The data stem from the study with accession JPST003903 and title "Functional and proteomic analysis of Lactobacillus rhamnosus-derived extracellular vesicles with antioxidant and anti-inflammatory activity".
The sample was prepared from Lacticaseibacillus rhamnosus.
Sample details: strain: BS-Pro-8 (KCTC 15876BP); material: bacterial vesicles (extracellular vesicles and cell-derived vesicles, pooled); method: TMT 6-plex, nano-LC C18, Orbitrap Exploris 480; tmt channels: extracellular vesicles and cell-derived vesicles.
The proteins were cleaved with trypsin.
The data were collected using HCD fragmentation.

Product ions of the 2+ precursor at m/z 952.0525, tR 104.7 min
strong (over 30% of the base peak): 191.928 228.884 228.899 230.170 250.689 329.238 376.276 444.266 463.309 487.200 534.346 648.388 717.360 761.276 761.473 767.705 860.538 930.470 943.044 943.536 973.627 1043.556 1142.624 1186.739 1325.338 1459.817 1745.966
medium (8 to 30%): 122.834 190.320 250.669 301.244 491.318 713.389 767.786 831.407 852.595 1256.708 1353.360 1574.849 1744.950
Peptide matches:
  [TMT6plex]-VDTGDNVIVINASK[TMT6plex] (near certain)
Molecular formula: C77[13C]8H145N19[15N]2O27 | Precursor mass error: +4.0 ppm | Matched intensity: 62% | Bond coverage: 11 of 13 | Precursor neutral mass: 1902.090 Da | Peptide ends: one end was not made by the enzyme | Residues the ladder does not order: T3-D5
Marked peaks: y1 376.276 | y2 463.309 | y3 534.346 | y4 648.388 | y5 761.473 | y6 860.538 | y7 973.627 | y9 1186.739 | y12 1459.817 | y13 1574.849 | b1 329.238 | b2 444.266 | b5 717.360 | b6 831.407 | b7 930.470 | b8 1043.556 | b9 1142.624 | a1 301.244 | precursor-H2O^2 943.044 | precursor-NH3^2 943.536 | intact tag 230.170